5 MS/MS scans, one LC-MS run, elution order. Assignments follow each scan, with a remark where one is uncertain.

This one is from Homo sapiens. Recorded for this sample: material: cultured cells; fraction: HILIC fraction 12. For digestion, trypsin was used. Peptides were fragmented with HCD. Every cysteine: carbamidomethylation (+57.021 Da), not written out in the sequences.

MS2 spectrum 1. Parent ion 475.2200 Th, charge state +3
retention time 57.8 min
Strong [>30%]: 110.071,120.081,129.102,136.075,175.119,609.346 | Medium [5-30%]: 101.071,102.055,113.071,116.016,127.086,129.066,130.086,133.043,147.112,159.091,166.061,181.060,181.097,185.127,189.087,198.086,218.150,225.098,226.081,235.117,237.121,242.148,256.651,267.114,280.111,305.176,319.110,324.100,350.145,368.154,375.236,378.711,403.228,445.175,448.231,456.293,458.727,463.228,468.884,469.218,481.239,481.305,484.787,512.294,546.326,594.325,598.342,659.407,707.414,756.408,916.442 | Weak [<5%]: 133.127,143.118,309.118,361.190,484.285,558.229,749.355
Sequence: QN(deam)TYCFPHSLR
Probability: 0.70
Other contenders: Q(deam)NTYCFPHSLR (confidence 0.20)
Source protein: GTPase-activating protein and VPS9 domain-containing protein 1 (GAPVD1, Q14C86)
Residues: 271-281
Ion assignments (best match): {"a1": 101.071, "imm. H": 110.071, "imm. F": 120.081, "imm. C(cam)": 133.043, "imm. Y": 136.075, "y1": 175.119, "int HS": 225.098, "b2-H2O": 226.081, "int PH": 235.117, "y4²⁺": 256.651, "y5²⁺": 305.176, "int YC": 324.100, "y3": 375.236, "y6²⁺": 378.711, "y7²⁺": 458.727, "p-H2O³⁺": 469.218, "y4": 512.294, "y5": 609.346, "y6": 756.408, "y7": 916.442}

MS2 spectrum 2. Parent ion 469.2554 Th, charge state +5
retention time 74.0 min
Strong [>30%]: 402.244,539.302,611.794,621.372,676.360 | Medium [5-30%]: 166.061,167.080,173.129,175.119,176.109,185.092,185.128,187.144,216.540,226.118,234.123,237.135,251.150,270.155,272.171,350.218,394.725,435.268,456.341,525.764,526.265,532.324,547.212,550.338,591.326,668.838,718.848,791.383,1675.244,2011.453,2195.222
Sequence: AIIHVSLATTLGDMKDHHGAVR
Probability: 0.99
Molecular formula: C101H168N32O30S
Source protein: Tonsoku-like protein (TONSL, Q96HA7)
Residues: 352-373
Ion assignments: {"y1": 175.119, "b2": 185.128, "int HV": 237.135, "int IH": 251.150, "y5²⁺": 270.155, "int IHV": 350.218, "y4": 402.244, "b4": 435.268, "y9²⁺": 525.764, "y9²⁺ iso1": 526.265, "y5": 539.302, "y11²⁺": 611.794, "b6": 621.372, "y6": 676.360, "y13²⁺": 718.848, "y7": 791.383}

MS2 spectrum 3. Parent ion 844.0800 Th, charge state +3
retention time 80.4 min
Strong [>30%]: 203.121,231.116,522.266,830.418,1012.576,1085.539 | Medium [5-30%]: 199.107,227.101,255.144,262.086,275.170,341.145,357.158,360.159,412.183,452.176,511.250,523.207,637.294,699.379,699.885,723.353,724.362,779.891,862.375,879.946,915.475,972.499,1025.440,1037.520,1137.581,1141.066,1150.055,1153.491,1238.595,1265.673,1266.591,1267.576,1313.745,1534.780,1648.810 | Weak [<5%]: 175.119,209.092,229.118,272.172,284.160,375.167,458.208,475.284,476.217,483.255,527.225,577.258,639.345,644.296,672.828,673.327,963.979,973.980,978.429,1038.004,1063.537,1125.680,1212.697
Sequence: MVEPENAVTITPLRPEDDYSPR as its M+1 isotope
Probability: 0.90
Molecular formula: C109H173N29O38S
Source protein: Protein scribble homolog (SCRIB, Q14160)
Residues: 816-837
Ion assignments: {"y1": 175.119, "int TP": 199.107, "a2": 203.121, "int EP-H2O": 209.092, "int EP": 227.101, "int VE": 229.118, "b2": 231.116, "y2-NH3": 255.144, "y2": 272.172, "int PEN": 341.145, "b3": 360.159, "int PENA": 412.183, "int PENAV": 511.250, "y4": 522.266, "y5": 637.294, "y11²⁺": 672.828, "y11²⁺ iso1": 673.327, "y12²⁺": 723.353, "y13²⁺": 779.891, "y14²⁺": 830.418, "y15²⁺": 879.946, "y16²⁺": 915.475, "y17-NH3²⁺": 963.979, "y17²⁺": 972.499, "y8": 978.429, "y19²⁺": 1085.539, "y20-H2O²⁺": 1141.066, "y20²⁺": 1150.055, "b14-NH3": 1534.780}

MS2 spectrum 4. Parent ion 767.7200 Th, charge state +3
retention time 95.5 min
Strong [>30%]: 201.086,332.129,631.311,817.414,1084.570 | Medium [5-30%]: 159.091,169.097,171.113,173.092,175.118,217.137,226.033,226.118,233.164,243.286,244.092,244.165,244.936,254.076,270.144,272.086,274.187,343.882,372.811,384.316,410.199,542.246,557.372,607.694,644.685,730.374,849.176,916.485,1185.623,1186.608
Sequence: AEMIDALAN(deam)SVTPAVSVNNEVR
Probability: 0.80
Other contenders: AEMIDALANSVTPAVSVNNEVR as its M+1 isotope (confidence 0.10)
Source protein: Transcription initiation factor TFIID subunit 2 (TAF2, Q6P1X5)
Residues: 796-817
Ion assignments (best match): {"int PA": 169.097, "int AV": 171.113, "a2": 173.092, "y1": 175.118, "b2": 201.086, "int NE": 244.092, "int TPA": 270.144, "y2": 274.187, "b3": 332.129, "y5": 631.311, "y6": 730.374, "y7": 817.414, "y8": 916.485, "y10": 1084.570, "y11": 1185.623}

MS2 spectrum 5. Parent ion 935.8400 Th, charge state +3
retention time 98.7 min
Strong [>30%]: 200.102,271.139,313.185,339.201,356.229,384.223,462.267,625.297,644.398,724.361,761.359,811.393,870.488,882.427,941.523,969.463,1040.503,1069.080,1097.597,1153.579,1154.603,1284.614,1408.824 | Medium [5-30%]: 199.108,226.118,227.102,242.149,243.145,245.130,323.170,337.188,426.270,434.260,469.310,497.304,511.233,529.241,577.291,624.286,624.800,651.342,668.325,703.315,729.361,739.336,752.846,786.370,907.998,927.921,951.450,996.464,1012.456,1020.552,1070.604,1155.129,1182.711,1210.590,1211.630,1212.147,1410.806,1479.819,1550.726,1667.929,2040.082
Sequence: AAGALLN(deam)GPPQFSTAPEIKAPEPLSSLK
Probability: 0.95
Molecular formula: C127H205N31O40
Source protein: CCR4-NOT transcription complex subunit 3 (CNOT3, O75175)
Residues: 517-544
Ion assignments: {"b3": 200.102, "int GAL": 242.149, "a4": 243.145, "b4": 271.139, "int AGAL": 313.185, "int PPQ": 323.170, "a5": 356.229, "b5": 384.223, "y4": 434.260, "y9-H2O²⁺": 462.267, "a6": 469.310, "b6": 497.304, "y6": 644.398, "b8-H2O": 651.342, "y8": 870.488, "y17²⁺": 907.998, "y9": 941.523, "y19²⁺": 1020.552, "y20²⁺": 1069.080, "y21²⁺": 1097.597, "y11": 1182.711, "y23²⁺": 1211.630, "y13": 1408.824, "y14": 1479.819, "y16": 1667.929, "y19": 2040.082}